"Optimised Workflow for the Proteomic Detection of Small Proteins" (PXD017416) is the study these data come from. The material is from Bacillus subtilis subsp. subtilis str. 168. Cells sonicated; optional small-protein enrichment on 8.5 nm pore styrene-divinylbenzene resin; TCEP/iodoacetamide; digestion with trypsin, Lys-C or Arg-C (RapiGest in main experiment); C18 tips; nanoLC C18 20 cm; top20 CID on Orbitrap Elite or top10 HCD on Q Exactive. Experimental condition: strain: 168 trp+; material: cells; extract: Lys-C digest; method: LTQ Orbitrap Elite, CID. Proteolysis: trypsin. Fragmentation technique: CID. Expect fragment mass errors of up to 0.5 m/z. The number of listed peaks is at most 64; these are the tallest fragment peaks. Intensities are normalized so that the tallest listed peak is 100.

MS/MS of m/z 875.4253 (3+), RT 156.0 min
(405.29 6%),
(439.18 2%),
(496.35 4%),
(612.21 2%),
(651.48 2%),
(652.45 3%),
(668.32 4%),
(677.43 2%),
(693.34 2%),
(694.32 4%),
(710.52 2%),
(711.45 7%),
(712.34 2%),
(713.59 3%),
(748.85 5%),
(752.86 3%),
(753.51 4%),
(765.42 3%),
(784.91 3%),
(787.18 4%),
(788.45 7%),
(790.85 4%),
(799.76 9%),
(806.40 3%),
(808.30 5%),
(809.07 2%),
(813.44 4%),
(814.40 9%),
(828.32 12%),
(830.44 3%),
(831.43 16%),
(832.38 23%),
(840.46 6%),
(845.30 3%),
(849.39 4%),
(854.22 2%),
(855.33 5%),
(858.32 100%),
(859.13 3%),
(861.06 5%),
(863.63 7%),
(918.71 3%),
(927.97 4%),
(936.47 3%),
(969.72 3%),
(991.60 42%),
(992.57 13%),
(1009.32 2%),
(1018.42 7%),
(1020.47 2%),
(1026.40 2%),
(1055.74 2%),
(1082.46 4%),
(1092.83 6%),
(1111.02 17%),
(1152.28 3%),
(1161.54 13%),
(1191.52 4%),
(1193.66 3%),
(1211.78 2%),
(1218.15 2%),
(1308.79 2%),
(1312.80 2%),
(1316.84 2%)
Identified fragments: 652.45: y5, 765.42: y6 +L, 991.60: y8 +PE, 1193.66: y10 +TT, 1308.79: y11 +D, 711.45: y12(2+) +I, 828.32: y14(2+) +SF, 936.47: y16(2+) +DT, 1111.02: y19(2+) +GQY, 1161.54: y20(2+) +T, 405.29: b3 +[+43.0058]-FLT, 753.51: b6 +GQY, 992.57: y8 M+1
Best match: [+43.0058]-FLTGQYDTSFIDTTPELFNFPK - strong, 85% / other - very weak, 15%
Modifications: carbamylation on the N-terminus; Matched intensity: 29%; Cleavages seen: 10 of 21; Organism: Bacillus subtilis; Precursor neutral mass: 2623.254 Da; Stretches of unproven order: F1-L2, G4-Y6, D7-T8, S9-F10, P15-E16, F18-K22